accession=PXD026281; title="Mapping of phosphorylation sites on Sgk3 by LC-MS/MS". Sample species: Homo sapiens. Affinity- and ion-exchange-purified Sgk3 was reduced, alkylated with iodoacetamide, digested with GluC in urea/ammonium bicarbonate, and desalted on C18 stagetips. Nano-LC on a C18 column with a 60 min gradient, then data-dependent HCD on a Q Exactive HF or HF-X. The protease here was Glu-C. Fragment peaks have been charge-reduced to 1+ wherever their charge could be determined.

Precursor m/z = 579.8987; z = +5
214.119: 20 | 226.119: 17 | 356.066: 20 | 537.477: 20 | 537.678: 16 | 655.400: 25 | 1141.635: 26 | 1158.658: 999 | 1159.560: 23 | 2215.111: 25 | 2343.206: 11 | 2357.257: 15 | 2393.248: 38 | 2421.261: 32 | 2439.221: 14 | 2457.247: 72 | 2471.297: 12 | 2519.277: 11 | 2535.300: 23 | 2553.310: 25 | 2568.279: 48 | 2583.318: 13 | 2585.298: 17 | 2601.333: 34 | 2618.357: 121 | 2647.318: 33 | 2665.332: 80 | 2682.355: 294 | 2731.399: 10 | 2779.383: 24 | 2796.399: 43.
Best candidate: VNPQNKAARLQISM[Oxidation]C[Carbamidomethyl]QKKAKEH[Carbamidomethyl]NE
ID confidence: 10%
Next best: VNPQNKAARLQISM[Oxidation]C[Carbamidomethyl]QKKAK[Carbamidomethyl]EHNE, probability 5%; VNPQNKAARLQISM[Oxidation]C[Carbamidomethyl]QK[Carbamidomethyl]KAKEHNE, probability 5%; VNPQNKAARLQISM[Oxidation]C[Carbamidomethyl]QKK[Carbamidomethyl]AKEHNE, probability 5%; another sequence or form, probability 75%
Localization is not certain.
Observed mass: 2894.457 Da
Explained peaks, taking the likeliest candidate:
2215.111: y18
2343.206: y19
2457.247: y20
2585.298: y21
2682.355: y22
2796.399: y23
214.119: b2
2393.248: y20-CH4SO
2439.221: y20-H2O
2568.279: y21-NH3
2618.357: y22-CH4SO
2665.332: y22-NH3
2779.383: y23-NH3
2731.399: b23-NH3